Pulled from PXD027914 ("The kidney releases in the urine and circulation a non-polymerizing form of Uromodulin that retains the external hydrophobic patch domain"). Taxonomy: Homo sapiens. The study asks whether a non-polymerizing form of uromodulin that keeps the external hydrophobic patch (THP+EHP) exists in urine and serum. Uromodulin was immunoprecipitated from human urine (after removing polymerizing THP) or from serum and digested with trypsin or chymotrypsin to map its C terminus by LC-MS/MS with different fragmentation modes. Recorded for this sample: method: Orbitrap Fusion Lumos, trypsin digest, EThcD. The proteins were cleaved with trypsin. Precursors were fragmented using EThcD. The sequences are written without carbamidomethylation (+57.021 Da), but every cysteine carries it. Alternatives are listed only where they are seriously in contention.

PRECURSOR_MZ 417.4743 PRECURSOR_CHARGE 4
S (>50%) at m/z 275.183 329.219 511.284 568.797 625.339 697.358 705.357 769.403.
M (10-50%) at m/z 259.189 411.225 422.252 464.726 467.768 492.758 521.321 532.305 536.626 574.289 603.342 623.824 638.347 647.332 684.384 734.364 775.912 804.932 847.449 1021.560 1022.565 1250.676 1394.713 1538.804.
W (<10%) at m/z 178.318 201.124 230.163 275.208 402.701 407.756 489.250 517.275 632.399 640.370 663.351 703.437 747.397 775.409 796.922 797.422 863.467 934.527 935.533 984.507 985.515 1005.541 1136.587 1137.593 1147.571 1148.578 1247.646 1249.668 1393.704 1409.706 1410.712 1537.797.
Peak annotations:
- y2, 275.208
- y5, 663.351
- y7, 863.467
- z2, 259.189
- z4, 532.305
- z5, 647.332
- z6, 734.364
- z7, 847.449
- z8, 984.507
- z8^2, 492.758
- z9, 1147.571
- z9^2, 574.289
- z10^2, 623.824
- z11, 1393.704
- z11^2, 697.358
- z12^2, 775.409
- z12^3, 517.275
- c2, 275.183
- c3, 422.252
- c4, 521.321
- c5, 684.384
- c6^2, 411.225
- c7, 934.527
- c7^2, 467.768
- c8, 1021.560
- c8^2, 511.284
- c9, 1136.587
- c9^2, 568.797
- c10, 1249.668
- c10^2, 625.339
- c12, 1537.797
- c12^2, 769.403
- z8+1, 985.515
- z9+1, 1148.578
- z10+1, 1247.646
- z11+1, 1394.713
- a2, 230.163
- internal LS, 201.124
- c7 M+1, 935.533
Sequence: TRFVYHLSDLCKK [firm]
PTMs: only the fixed ones
Molecular formula: C75H119N21O20S
Monoisotopic mass: 1665.8661 Da
Precursor mass error: +1.2 ppm
Explained intensity: 74%
Bond coverage: 12 of 12
From protein: Immunoglobulin J chain (JCHAIN, P01591)
Position in protein: 81-93
Protein's organism: Homo sapiens
Order taken from the database: none